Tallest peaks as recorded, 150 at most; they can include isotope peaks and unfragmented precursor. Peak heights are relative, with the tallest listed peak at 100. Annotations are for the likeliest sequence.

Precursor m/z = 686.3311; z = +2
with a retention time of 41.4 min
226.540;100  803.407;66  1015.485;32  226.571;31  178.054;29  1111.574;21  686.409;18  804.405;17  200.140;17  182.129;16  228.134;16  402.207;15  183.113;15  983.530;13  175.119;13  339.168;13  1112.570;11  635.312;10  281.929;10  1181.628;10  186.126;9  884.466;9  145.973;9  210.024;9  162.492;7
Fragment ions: 175.12 (y1) | 635.31 (y5) | 803.41 (y7) | 402.21 (y7++) | 1015.49 (y9) | 228.13 (b2) | 339.17 (b3-H2O) | 200.14 (a2) | 804.41 (y7 isotope)
Potential peptides:
- QVEPDPASEPFR (90%)
PTMs: none; Monoisotopic mass: 1370.6466 Da; Precursor error: +0.7 ppm; Explained intensity: 39%; Backbone bonds with an ion: 5 of 11; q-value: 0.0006; Neutral mass: 1370.648 Da; Order taken from the database: Q1-V2, P4-D5, P6-A7, S8-F11

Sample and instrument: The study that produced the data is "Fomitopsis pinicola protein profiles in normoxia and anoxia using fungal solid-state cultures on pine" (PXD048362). organism=Fomitopsis pinicola. Enzyme: trypsin. Measurements were performed with Orbitrap Exploris 480 as the instrument.